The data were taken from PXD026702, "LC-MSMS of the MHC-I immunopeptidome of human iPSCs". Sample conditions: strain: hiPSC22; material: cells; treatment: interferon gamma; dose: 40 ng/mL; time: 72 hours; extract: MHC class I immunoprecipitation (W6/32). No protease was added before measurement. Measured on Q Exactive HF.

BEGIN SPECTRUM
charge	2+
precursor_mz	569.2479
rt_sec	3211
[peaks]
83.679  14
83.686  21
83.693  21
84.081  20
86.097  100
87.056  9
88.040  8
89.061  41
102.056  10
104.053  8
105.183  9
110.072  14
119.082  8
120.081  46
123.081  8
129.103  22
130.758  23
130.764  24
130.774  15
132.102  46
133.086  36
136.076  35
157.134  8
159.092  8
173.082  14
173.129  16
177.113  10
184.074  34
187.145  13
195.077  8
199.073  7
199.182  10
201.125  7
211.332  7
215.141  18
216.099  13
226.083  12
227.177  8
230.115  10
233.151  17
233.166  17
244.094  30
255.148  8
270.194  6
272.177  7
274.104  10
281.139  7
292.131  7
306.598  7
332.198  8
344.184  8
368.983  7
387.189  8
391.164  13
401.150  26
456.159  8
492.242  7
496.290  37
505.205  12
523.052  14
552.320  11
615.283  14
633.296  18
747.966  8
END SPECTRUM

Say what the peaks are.
immonium L/I: 86.097
y1: 132.102
immonium F: 120.081
b2: 244.094
internal PMGD: 401.150
y2-H2O: 215.141
y6: 633.296
y2: 233.151
y6-H2O: 615.283
a2: 216.099
b3: 391.164
b2-H2O: 226.083
b4: 505.205
internal GDT: 274.104
immonium E: 102.056
a1: 87.056
immonium D: 88.040
y4-H2O: 387.189
immonium M: 104.053

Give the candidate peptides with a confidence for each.
1) NEFNPMGDTL, almost certain, 99%

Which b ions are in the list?
b2, b3 and b4.

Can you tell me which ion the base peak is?
m/z 86.097 is labelled immonium L/I, which refers to the immonium ion of leucine or isoleucine.

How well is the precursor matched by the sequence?
By calculation the m/z is 569.2477, which means an error of +0.4 ppm.

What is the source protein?
DNA damage-binding protein 2 (DDB2, Q92466), residues 398 to 407.